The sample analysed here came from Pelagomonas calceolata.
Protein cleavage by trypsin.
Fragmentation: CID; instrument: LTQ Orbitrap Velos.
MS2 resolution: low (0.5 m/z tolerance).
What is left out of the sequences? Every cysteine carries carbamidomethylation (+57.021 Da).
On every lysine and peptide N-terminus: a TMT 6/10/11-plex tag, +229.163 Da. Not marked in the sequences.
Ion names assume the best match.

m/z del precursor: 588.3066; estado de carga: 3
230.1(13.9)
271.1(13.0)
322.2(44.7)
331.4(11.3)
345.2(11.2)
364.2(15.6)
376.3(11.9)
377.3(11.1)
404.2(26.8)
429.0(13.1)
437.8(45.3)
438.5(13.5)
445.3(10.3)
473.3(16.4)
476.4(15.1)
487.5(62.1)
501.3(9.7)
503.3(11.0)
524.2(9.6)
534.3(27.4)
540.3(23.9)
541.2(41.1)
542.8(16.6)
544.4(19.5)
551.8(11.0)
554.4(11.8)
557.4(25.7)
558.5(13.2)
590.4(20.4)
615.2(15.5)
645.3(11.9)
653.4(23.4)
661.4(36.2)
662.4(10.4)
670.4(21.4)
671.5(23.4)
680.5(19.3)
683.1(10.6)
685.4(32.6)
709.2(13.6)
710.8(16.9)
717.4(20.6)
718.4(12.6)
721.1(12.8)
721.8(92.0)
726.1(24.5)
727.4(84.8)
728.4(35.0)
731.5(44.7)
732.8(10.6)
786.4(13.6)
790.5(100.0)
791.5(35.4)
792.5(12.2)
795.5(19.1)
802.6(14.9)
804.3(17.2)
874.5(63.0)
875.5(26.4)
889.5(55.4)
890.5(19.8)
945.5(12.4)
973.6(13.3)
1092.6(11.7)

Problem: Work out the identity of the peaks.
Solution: 404.2 -> y3+, 541.2 -> y4+, 670.4 -> y5+, 727.4 -> y6+, 364.2 -> y6++, 874.5 -> y7+, 437.8 -> y7++, 973.6 -> y8+, 487.5 -> y8++, 551.8 -> y9++, 476.4 -> b2+, 590.4 -> b3+, 661.4 -> b4+, 790.5 -> b5+, 889.5 -> b6+, 445.3 -> b6++, 680.5 -> b10++, 671.5 -> b10-H2O++, 662.4 -> b4+ iso1, 728.4 -> y6+ iso1, 791.5 -> b5+ iso1, 875.5 -> y7+ iso1, 890.5 -> b6+ iso1

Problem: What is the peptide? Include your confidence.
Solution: FVNAEVFGEHTQR, 99%

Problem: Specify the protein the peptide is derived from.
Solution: Ubiquitin-like protease family profile domain-containing protein (PECAL_5P28070, A0A8J2T146), residues 260 to 272.